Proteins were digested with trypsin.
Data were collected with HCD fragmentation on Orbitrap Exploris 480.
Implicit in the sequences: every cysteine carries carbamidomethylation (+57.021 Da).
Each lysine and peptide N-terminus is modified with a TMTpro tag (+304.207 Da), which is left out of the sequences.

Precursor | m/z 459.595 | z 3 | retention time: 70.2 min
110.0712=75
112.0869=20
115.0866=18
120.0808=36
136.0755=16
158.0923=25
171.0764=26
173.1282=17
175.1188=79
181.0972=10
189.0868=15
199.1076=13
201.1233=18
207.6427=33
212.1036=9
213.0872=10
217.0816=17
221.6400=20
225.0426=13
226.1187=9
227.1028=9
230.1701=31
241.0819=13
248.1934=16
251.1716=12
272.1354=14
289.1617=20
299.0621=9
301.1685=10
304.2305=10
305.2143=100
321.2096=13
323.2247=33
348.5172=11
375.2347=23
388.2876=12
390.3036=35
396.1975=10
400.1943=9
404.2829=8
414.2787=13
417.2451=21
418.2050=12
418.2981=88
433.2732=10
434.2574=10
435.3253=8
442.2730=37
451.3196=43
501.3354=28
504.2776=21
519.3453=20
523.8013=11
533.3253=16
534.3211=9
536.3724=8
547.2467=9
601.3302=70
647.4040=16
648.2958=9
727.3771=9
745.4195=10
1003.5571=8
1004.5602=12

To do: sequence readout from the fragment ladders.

Precursor m/z 459.595 at 3+ works out to 1375.763 Da neutral mass.

The y-ion series, read from the C-terminus, with a start of 19.018 (water plus a proton):
y1 175.1188: +156.1010 = R
y3 375.2347: +200.1159 = tentatively L/I + S, or T + V, order unknown
y4 504.2776: +129.0429 = E
y5 601.3302: +97.0526 = P
The last y ion falls 775.44 short of MH+, which corresponds to a gap, left open

b ladder as read from the N-terminus, with a proton (1.007) as the base:
b1 418.2981: +417.2908 = L/I with the terminal +304.21
b2 519.3453: +101.0472 = T
b3 647.4040: +128.0587 = Q

Given the precursor mass, the b ion at 647.4040 and the y ion at 601.3302 break bonds that are 129.04 apart: E

From these steps alone: LTQEPE(200.1159 Da)R. Leu and Ile weigh the same, so both are written L.

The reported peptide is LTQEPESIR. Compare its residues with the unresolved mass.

Gap 200.1159 -> SI (200.116)
Whole peptide: calculated 1375.763 Da, measured 1375.763.

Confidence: near certain
Fragment matches: 112.0869 R-NH3 immonium | 158.0923 y(1)-NH3 | 175.1188 y(1) | 301.1685 y(5)²⁺ | 305.2143 intact tag | 375.2347 y(3) | 390.3036 a(1) | 418.2981 b(1) | 501.3354 b(2)-H2O | 504.2776 y(4) | 519.3453 b(2) | 601.3302 y(5) | 647.4040 b(3)